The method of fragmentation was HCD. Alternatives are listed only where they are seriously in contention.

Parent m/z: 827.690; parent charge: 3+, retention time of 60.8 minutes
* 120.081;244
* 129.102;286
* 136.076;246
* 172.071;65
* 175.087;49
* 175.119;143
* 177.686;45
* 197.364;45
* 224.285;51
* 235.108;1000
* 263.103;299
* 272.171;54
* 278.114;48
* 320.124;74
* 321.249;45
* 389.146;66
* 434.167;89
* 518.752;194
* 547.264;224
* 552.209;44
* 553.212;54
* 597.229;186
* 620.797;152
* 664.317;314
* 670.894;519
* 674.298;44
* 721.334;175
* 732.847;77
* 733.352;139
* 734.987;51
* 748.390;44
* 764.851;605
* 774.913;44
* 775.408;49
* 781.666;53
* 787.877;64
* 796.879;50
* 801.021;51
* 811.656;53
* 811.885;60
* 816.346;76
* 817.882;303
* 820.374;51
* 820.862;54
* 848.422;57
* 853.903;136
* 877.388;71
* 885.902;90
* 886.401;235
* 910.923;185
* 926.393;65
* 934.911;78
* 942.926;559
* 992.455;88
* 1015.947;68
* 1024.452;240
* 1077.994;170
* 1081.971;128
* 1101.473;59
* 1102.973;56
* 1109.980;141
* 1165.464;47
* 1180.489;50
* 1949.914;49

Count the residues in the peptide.
23 residues long.

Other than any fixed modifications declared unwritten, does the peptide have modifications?
Affirmative: oxidation on M15.

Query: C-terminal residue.
That is arginine (R).

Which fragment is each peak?
175.119 is y1 | 664.317 is y7 | 518.752 is y10^2 | 547.264 is y11^2 | 620.797 is y12^2 | 721.334 is y14^2 | 764.851 is y15^2 | 885.902 is y17^2 | 942.926 is y18^2 | 1024.452 is y19^2 | 1109.980 is y21^2 | 263.103 is b2 | 320.124 is b3 | 434.167 is b4 | 597.229 is b5 | 732.847 is y15-CH4SO^2 | 820.374 is y16-NH3^2 | 853.903 is y17-CH4SO^2 | 877.388 is y17-NH3^2 | 910.923 is y18-CH4SO^2 | 992.455 is y19-CH4SO^2 | 1015.947 is y19-NH3^2 | 1077.994 is y21-CH4SO^2 | 1101.473 is y21-NH3^2 | 235.108 is a2 | 172.071 is internal GN | 278.114 is internal NY | 120.081 is imm F | 136.076 is imm Y

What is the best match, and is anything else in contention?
{"DFGNYNNQSSNFGPM(+15.99)KGGNFGGR": "confident"}

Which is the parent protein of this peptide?
Heterogeneous nuclear ribonucleoprotein A1 (HNRNPA1, P09651), residues 314 to 336 (other genes whose proteins hold it: 1).

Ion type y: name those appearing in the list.
y1, y7, y10, y11, y12, y14, y15, y17, y18, y19 and y21.